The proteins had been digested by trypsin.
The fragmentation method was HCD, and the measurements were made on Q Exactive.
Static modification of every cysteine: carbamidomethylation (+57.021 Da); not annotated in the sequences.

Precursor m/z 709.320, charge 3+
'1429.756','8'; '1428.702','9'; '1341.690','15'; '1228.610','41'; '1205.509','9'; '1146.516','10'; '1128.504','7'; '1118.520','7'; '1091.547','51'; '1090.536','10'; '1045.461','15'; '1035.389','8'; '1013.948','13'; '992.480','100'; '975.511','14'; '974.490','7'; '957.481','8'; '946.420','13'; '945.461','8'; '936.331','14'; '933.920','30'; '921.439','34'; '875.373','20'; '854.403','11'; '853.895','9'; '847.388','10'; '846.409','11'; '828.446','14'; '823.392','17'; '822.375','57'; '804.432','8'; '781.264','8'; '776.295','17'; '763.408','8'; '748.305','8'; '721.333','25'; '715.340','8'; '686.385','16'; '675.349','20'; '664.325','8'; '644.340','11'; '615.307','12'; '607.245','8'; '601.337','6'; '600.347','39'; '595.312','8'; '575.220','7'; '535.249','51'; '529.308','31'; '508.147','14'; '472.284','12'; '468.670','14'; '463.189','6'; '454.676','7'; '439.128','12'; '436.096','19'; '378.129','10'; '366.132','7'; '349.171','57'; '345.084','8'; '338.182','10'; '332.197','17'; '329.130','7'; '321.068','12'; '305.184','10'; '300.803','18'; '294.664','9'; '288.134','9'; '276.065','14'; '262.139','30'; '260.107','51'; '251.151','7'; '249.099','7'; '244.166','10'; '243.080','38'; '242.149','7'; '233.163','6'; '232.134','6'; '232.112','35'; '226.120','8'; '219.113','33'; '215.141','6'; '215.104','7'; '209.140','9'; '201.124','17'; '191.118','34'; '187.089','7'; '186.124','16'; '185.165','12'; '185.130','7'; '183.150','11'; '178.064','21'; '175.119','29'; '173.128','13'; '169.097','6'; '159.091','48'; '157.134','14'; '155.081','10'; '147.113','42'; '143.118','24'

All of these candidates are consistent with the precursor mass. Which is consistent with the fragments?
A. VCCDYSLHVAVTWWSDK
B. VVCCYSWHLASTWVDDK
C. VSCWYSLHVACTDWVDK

Chosen: A (VCCDYSLHVAVTWWSDK). Looking at matched b and y ions, we get 17 for A, 5 for B and 3 for C.

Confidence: 99%
Assigned peaks:
m/z 992.480: y8
m/z 349.171: y3
m/z 822.375: y6
m/z 260.107: b2
m/z 1091.547: y9
m/z 535.249: y4
m/z 159.091: W immonium
m/z 147.113: y1
m/z 1228.610: y10
m/z 232.112: a2
m/z 921.439: y7
m/z 262.139: y2
m/z 933.920: y15²⁺
m/z 721.333: y5
m/z 436.096: internal CCD
m/z 201.124: internal SL
m/z 1341.690: y11
m/z 276.065: internal CD
m/z 173.128: internal SL-CO
m/z 1013.948: y16²⁺
m/z 439.128: internal CDY
m/z 321.068: internal CC
m/z 338.182: internal SLH
m/z 1205.509: b10
m/z 1428.702: y12
m/z 288.134: internal TW
m/z 1035.389: b8
m/z 974.490: y8-H2O
m/z 251.151: internal LH
m/z 575.220: internal WWSD